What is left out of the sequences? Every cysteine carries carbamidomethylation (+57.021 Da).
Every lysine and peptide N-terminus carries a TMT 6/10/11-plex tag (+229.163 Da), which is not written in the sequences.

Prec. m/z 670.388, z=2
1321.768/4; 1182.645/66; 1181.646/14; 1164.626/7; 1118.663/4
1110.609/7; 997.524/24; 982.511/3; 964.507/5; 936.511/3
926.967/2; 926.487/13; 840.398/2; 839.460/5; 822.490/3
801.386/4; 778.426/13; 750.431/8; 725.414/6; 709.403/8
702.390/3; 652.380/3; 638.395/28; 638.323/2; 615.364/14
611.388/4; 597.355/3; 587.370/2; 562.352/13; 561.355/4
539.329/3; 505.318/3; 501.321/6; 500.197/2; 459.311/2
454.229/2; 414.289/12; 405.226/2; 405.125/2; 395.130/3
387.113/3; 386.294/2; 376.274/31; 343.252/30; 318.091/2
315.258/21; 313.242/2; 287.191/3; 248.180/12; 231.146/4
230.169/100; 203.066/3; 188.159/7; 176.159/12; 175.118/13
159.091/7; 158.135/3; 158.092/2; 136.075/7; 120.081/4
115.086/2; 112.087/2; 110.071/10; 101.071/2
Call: IASNYWK - 0.99
PTMs: only the fixed ones
Elemental formula: C58[13C]8H100N12[15N]2O15
Bond coverage: 6 of 6
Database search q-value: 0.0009
Species: Nematostella vectensis
Order not fixed by the main ion series: none
Explained peaks:
1321.768/4 (?); 1182.645/66 (?); 1181.646/14 (?); 1164.626/7 (?); 1118.663/4 (?)
1110.609/7 (?); 997.524/24 (y6); 982.511/3 (?); 964.507/5 (b6); 936.511/3 (a6)
926.967/2 (?); 926.487/13 (y5); 840.398/2 (?); 839.460/5 (y4); 822.490/3 (?)
801.386/4 (?); 778.426/13 (b5); 750.431/8 (a5); 725.414/6 (y3); 709.403/8 (?)
702.390/3 (?); 652.380/3 (?); 638.395/28 (?); 638.323/2 (?); 615.364/14 (b4)
611.388/4 (?); 597.355/3 (b4-H2O); 587.370/2 (a4); 562.352/13 (y2); 561.355/4 (?)
539.329/3 (?); 505.318/3 (?); 501.321/6 (b3); 500.197/2 (?); 459.311/2 (?)
454.229/2 (?); 414.289/12 (b2); 405.226/2 (?); 405.125/2 (?); 395.130/3 (?)
387.113/3 (?); 386.294/2 (a2); 376.274/31 (y1); 343.252/30 (b1); 318.091/2 (?)
315.258/21 (a1); 313.242/2 (?); 287.191/3 (?); 248.180/12 (?); 231.146/4 (?)
230.169/100 (cleaved tag); 203.066/3 (?); 188.159/7 (?); 176.159/12 (?); 175.118/13 (?)
159.091/7 (immonium W); 158.135/3 (?); 158.092/2 (?); 136.075/7 (immonium Y); 120.081/4 (?)
115.086/2 (?); 112.087/2 (?); 110.071/10 (?); 101.071/2 (?)

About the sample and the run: Sample: Nematostella vectensis. The sample: material: decellularized mesoglea (extracellular matrix). The enzyme used for digestion was trypsin. Acquired on Q Exactive.